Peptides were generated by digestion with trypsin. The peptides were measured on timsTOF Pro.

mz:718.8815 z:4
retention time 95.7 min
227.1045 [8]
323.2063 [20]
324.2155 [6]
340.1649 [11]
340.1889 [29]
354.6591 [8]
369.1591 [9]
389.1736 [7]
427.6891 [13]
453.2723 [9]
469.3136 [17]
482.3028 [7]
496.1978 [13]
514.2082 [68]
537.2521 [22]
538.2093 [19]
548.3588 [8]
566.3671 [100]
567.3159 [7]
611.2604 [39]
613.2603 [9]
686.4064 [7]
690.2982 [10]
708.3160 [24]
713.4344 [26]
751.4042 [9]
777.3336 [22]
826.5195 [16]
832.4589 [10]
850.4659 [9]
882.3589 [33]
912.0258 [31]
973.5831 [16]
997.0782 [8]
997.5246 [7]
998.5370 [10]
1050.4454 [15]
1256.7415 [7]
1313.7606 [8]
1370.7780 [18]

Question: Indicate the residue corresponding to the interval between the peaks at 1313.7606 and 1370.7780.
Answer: The observed gap, 57.0174, agrees with the residue mass of glycine (G), 57.0215.

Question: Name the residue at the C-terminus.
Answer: Lysine (K).

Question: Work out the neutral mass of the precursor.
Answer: M = (m/z − 1.00728) × 4 = 2871.497 Da.

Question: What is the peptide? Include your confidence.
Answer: THTC[+71.0371]PPC[+71.0371]PAPELLGGPSVFLFPPKPK, confident

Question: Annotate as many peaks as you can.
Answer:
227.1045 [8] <PE internal>
323.2063 [20] <PPK internal>
324.2155 [6] <unknown>
340.1649 [11] <b3>
340.1889 [29] <PEL internal>
354.6591 [8] <b6(2+)>
369.1591 [9] <C[+71.0371]PP internal>
389.1736 [7] <unknown>
427.6891 [13] <unknown>
453.2723 [9] <PELL internal>
469.3136 [17] <y4>
482.3028 [7] <unknown>
496.1978 [13] <b4-H2O>
514.2082 [68] <b4>
537.2521 [22] <PPC[+71.0371]PA internal>
538.2093 [19] <unknown>
548.3588 [8] <unknown>
566.3671 [100] <y5>
567.3159 [7] <PELLGG internal>
611.2604 [39] <b5>
613.2603 [9] <unknown>
686.4064 [7] <unknown>
690.2982 [10] <b6-H2O>
708.3160 [24] <b6>
713.4344 [26] <y6>
751.4042 [9] <unknown>
777.3336 [22] <unknown>
826.5195 [16] <y7>
832.4589 [10] <unknown>
850.4659 [9] <unknown>
882.3589 [33] <b7>
912.0258 [31] <y17(2+)>
973.5831 [16] <y8>
997.0782 [8] <unknown>
997.5246 [7] <unknown>
998.5370 [10] <unknown>
1050.4454 [15] <b9>
1256.7415 [7] <y11>
1313.7606 [8] <y12>
1370.7780 [18] <y13>

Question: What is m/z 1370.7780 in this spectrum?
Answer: The m/z 1370.7780 peak is y13, meaning the last 13 residues (GGPSVFLFPPKPK), charge 1+.

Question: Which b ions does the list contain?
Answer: b3, b4, b5, b6, b7 and b9.

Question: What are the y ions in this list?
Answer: y4, y5, y6, y7, y8, y11, y12, y13 and y17.

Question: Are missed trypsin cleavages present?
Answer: Count: 0.